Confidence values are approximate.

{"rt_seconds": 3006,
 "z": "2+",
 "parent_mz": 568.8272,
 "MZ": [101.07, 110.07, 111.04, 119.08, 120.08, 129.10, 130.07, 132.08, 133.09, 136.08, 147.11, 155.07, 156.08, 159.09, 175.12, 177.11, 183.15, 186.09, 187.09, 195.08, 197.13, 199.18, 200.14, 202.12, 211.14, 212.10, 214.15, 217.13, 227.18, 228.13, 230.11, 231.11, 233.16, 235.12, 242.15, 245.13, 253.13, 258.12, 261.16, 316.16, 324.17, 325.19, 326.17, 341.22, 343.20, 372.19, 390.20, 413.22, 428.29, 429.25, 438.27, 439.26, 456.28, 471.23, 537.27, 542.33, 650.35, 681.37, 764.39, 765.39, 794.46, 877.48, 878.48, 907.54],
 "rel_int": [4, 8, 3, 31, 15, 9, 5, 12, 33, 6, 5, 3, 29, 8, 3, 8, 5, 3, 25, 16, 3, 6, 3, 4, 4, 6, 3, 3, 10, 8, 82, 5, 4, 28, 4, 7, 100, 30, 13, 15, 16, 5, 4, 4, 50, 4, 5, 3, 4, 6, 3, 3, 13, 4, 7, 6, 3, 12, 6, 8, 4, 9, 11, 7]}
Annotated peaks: y1 156.08, y2 253.13, y3 324.17, y4 471.23, y6 681.37, y7 794.46, y8 907.54, b2 230.11, b3 343.20, b4 456.28, y2-18 235.12, b2-18 212.10, b3-18 325.19, b3-17 326.17, b4-18 438.27, b4-17 439.26, a2 202.12, a4 428.29, int. IP-28 183.15, int. LL-28 199.18, int. IP 211.14, int. QL-28 214.15, int. PF-28 217.13, int. LL 227.18, int. QL 242.15, int. PF 245.13, int. PFA 316.16, int. PFAP 413.22, int. IPFA 429.25, immonium Q 101.07, immonium H 110.07, immonium F 120.08
Possible sequences:
  TQLLIPFAPH	confident
Molecular formula: C55H85N13O13 | Mass error: +0.8 ppm | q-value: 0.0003 | Observed mass: 1135.640 Da | Cleavage: one end was not made by the enzyme

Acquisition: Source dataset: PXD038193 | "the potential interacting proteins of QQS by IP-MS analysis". The origin of the sample is Arabidopsis thaliana. The sample: material: anthers; time: flower stage 12-15; genotype: wild type; extract: anti-FLAG immunoprecipitation. Proteolysis was carried out with trypsin. Instrument and fragmentation method: LTQ, HCD.